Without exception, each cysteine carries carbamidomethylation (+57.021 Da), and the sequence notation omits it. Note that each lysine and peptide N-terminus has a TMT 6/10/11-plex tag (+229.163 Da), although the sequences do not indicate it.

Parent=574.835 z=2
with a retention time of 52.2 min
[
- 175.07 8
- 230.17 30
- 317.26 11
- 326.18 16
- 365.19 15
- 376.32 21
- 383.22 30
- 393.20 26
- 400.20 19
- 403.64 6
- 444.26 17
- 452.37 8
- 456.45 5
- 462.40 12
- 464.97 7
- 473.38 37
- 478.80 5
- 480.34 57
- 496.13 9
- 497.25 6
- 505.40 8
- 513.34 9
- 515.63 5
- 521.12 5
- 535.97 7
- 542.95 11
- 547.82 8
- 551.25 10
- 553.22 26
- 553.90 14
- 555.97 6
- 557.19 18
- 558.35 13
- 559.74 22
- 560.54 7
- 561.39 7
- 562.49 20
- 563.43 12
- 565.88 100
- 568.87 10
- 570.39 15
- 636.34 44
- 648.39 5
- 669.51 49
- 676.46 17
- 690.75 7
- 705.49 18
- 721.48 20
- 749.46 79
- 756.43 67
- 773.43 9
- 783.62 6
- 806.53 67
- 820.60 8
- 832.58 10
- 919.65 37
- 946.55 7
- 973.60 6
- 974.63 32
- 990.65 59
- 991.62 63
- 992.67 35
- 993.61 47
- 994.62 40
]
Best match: YSVGIGPAR
Assignment confidence: 0.99
PTMs: only the fixed ones
Elemental formula: C49[13C]4H86N13[15N]O14
Theoretical neutral mass: 1147.6552 Da
Explained intensity: 47%
Bond coverage: 7 of 8
Protein match: Probable ATP-dependent RNA helicase DDX60 (DDX60, Q8IY21)
Residues: 729-737
Order not shown by the fragments: P7-A8
Fragment ions: 175.07 y1, 326.18 y3-NH3, 365.19 a1, 393.20 b1, 400.20 y4, 452.37 a2, 462.40 b2-H2O, 480.34 b2, 513.34 y5, 551.25 a3, 565.88 precursor-H2O++, 570.39 y6, 636.34 b4, 669.51 y7, 721.48 a5, 749.46 b5, 756.43 y8, 806.53 b6, 946.55 a8, 974.63 b8

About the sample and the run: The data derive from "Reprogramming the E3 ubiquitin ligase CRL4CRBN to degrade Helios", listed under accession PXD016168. Taxon: Homo sapiens. Experimental condition: run type: fraction series; strain: Jurkat; material: cells; health: T-cell acute lymphoblastic leukemia cell line; time: 4 hours; tmt channels: vehicle (DMSO) x3, ALV1 1 µM, ALV2 1 µM; fraction: 14. The enzyme used for digestion was trypsin. Mass spectrometer Orbitrap Fusion Lumos, fragmentation CID. Expect fragment mass errors of up to 0.5 m/z.